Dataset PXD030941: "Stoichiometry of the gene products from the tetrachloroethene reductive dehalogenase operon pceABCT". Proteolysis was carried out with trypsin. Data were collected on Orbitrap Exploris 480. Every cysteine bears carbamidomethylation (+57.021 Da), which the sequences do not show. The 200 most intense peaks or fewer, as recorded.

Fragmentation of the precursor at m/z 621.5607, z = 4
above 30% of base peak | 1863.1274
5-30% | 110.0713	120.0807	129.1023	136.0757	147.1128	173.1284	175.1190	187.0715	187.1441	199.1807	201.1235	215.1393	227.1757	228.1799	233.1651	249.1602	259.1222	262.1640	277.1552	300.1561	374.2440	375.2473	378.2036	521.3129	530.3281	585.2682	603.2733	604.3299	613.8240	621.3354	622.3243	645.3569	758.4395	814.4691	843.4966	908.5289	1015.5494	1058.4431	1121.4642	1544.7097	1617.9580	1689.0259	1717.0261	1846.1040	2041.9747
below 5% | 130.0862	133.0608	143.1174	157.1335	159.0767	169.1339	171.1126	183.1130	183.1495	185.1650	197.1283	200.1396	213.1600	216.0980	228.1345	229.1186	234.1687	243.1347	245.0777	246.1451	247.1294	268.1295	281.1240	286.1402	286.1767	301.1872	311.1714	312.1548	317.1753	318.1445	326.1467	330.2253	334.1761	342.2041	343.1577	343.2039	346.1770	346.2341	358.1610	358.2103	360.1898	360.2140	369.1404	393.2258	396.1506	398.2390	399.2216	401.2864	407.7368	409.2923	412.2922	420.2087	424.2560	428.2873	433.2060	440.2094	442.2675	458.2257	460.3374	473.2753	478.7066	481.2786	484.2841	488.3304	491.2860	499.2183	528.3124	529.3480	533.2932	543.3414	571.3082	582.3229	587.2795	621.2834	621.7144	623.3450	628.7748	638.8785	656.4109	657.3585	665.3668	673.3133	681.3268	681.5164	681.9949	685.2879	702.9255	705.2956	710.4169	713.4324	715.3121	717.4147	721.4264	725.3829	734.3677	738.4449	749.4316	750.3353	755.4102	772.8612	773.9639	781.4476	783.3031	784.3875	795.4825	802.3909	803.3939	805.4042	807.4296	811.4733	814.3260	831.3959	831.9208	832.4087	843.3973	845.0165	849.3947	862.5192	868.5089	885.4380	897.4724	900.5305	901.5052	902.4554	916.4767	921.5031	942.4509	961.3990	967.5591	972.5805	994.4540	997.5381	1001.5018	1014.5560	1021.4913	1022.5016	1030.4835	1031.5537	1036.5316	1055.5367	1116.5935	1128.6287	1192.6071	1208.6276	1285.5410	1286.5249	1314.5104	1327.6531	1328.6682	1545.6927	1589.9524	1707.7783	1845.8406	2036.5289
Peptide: QVTLPVDEHHYQDYLDEILR - 0.90
Modifications: none | Molecular formula: C111H167N29O36 | Calculated monoisotopic mass: 2482.2129 Da | Intensity explained: 17% | Neutral mass: 2482.214 Da
Marked peaks: 110.0713 -> imm H, 136.0757 -> imm Y, 175.1190 -> y(1), 200.1396 -> a(2), 228.1345 -> b(2), 301.1872 -> a(3), 311.1714 -> b(3)-H2O, 312.1548 -> b(3)-NH3, 358.1610 -> LDE internal, 401.2864 -> y(3), 424.2560 -> b(4)-H2O, 442.2675 -> b(4), 521.3129 -> b(5)-H2O, 530.3281 -> y(4), 645.3569 -> y(5), 681.3268 -> y(16)^3, 715.3121 -> PVDEHH internal, 758.4395 -> y(6), 772.8612 -> b(13)-H2O^2, 921.5031 -> y(7), 1001.5018 -> b(9)-H2O, 1021.4913 -> y(16)^2, 1036.5316 -> y(8), 1327.6531 -> y(10), 1544.7097 -> b(13)-H2O, 1545.6927 -> b(13)-NH3, 1707.7783 -> b(14)-H2O, 1845.8406 -> y(14), 2041.9747 -> y(16)